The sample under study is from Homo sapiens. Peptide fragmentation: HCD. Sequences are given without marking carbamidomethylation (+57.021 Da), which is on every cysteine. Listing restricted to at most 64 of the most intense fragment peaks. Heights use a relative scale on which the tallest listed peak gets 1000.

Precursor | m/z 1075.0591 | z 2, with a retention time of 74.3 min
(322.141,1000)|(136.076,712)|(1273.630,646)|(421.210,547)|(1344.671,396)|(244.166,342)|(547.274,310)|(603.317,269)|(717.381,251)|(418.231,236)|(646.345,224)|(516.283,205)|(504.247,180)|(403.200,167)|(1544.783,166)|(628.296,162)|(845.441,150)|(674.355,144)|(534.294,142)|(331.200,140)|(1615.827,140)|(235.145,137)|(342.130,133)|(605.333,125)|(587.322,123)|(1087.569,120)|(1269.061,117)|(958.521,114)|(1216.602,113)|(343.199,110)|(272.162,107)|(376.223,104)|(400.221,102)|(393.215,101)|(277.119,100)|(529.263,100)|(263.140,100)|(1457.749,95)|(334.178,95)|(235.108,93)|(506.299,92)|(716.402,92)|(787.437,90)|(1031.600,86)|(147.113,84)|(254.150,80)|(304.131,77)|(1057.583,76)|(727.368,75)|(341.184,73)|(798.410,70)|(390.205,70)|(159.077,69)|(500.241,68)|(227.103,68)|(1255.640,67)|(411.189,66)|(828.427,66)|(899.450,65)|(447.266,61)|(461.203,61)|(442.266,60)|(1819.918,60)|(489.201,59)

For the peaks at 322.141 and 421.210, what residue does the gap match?
Delta = 99.069; match: valine (V) (residue mass 99.068).

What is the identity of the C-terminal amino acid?
It is lysine (K).

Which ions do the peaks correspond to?
147.113 → y1 +K
244.166 → y2 +P
331.200 → y3 +S
418.231 → y4 +S
547.274 → y5 +E
646.345 → y6 +V
717.381 → y7 +A
845.441 → y8 +Q
958.521 → y9 +L
1087.569 → y10 +E
1216.602 → y11 +E
1273.630 → y12 +G
1344.671 → y13 +A
1457.749 → y14 +L
1544.783 → y15 +S
1615.827 → y16 +A
159.077 → b2 +SA
322.141 → b3 +Y
421.210 → b4 +V
534.294 → b5 +L
605.333 → b6 +A
400.221 → y4-H2O
529.263 → y5-H2O
304.131 → b3-H2O
403.200 → b4-H2O
516.283 → b5-H2O
587.322 → b6-H2O
674.355 → b7-H2O
787.437 → b8-H2O
393.215 → a4
506.299 → a5
235.108 → internal AY
235.145 → internal YV-CO
254.150 → internal LAS-H2O
263.140 → internal YV
272.162 → internal LAS
334.178 → internal AYV
343.199 → internal ASLA
376.223 → internal YVL
500.241 → internal EELQ
136.076 → imm(Y)

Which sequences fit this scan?
1) SAYVLASLAGEELQAVESSPK, probability 99%

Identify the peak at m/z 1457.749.
m/z 1457.749 is identified as y14, representing the last 14 residues (LAGEELQAVESSPK), charge 1+.

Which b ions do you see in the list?
b2, b3, b4, b5 and b6.